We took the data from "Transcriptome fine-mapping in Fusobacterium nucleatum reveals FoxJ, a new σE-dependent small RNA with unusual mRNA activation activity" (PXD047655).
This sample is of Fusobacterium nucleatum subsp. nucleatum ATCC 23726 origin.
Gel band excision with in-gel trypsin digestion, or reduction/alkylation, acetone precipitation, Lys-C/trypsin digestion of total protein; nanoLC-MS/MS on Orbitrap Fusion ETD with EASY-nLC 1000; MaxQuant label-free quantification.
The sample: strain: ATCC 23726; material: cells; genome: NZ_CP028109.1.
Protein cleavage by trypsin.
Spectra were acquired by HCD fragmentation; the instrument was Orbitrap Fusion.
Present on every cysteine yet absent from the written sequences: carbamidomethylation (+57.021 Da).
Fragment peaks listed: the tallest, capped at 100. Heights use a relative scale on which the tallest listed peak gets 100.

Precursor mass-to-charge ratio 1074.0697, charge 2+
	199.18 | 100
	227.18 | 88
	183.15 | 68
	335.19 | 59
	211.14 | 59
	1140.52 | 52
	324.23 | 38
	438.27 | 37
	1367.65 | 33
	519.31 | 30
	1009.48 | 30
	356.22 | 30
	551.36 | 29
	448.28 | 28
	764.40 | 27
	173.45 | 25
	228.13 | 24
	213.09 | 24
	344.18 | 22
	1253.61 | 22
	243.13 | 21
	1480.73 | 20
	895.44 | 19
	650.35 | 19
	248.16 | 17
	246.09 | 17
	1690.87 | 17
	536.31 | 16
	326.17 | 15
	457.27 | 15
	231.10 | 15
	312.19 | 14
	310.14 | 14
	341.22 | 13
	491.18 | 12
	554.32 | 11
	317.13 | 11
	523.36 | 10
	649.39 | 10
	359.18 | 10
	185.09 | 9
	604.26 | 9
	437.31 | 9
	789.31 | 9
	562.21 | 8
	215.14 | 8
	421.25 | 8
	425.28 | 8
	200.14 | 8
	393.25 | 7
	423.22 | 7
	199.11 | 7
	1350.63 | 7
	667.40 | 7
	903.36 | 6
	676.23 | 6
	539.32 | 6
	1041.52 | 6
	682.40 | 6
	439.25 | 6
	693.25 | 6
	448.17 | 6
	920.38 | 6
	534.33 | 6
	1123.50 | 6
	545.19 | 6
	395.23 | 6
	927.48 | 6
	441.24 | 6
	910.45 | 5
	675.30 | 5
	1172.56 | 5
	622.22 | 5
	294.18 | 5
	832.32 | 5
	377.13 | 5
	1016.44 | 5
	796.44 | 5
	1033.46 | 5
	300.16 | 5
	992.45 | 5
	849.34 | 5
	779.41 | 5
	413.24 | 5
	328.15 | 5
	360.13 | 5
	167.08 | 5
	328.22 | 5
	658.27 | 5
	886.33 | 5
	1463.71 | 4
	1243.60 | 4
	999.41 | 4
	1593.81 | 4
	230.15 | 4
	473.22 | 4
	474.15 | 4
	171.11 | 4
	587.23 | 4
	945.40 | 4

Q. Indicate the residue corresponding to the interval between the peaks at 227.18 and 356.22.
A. Delta = 129.04; match: glutamate (E) (residue mass 129.04).

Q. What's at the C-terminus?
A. Lysine, written K.

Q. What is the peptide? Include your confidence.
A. ILETPILNIMNMNMAISTK (confidence 99%)

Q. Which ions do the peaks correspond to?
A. internal TP-CO (171.11); internal PI-CO (183.15); internal TP (199.11); a2 (199.18); internal LN-CO (200.14); internal PI (211.14); internal ET-H2O (213.09); internal LE-CO (215.14); b2 (227.18); internal LN (228.13); y2-H2O (230.15); internal ET (231.10); internal LE (243.13); internal MN (246.09); y2 (248.16); internal TPI-H2O (294.18); internal ETP-H2O (310.14); internal TPI (312.19); internal NMA (317.13); internal PIL (324.23); internal LET-H2O (326.17); internal ETP (328.15); a3 (328.22); y3 (335.19); internal ILN (341.22); internal LET (344.18); b3 (356.22); internal NIM (359.18); internal NMN (360.13); internal MNM (377.13); internal TPIL (425.28); internal PILN (438.27); b4-H2O (439.25); internal LETP (441.24); internal MNMA (448.17); y4 (448.28); b4 (457.27); internal NIMN (473.22); internal MNMN (491.18); y5 (519.31); b5-H2O (536.31); internal PILNI (551.36); b5 (554.32); b6-H2O (649.39); y6 (650.35); b6 (667.40); internal PILNIM (682.40); y7 (764.40); y8 (895.44); y9-NH3 (992.45); y9 (1009.48); y10-NH3 (1123.50); y10 (1140.52); y11 (1253.61); y12-NH3 (1350.63); y12 (1367.65); y13-NH3 (1463.71); y13 (1480.73); y14 (1593.81); y15 (1690.87)

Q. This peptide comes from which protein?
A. Nicotinate phosphoribosyltransferase (pncB, D5RBZ8), residues 128 to 146.